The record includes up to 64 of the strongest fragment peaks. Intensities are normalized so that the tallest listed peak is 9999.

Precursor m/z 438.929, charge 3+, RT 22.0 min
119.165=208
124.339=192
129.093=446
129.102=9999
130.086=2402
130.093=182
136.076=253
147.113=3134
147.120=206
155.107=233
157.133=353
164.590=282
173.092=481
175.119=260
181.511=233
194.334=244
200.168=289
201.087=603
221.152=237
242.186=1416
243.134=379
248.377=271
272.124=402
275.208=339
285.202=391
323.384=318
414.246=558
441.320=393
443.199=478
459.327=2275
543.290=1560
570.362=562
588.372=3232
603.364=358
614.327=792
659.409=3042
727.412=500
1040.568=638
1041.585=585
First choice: RKEELAEALKK [high, 99%]
Chemical formula: C57H103N17O18 | Explained intensity: 83% | Cleavages seen: 8 of 10 | From protein: DNA replication licensing factor MCM4 (MCM4, P33991) | Organism: Homo sapiens
Ions assigned: 147.113: y1+, 275.208: y2+, 459.327: y4+, 588.372: y5+, 659.409: y6+, 285.202: b2+, 414.246: b3+, 543.290: b4+, 727.412: b6+, 1040.568: b9+, 129.102: y1-H2O+, 130.086: y1-NH3+, 441.320: y4-H2O+, 570.362: y5-H2O+, 173.092: int(AE-CO), 201.087: int(AE), 242.186: int(LK), 243.134: int(EL), 272.124: int(AEA)

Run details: The biological material was derived from Homo sapiens. Enzyme: trypsin. The experiment used HCD for fragmentation.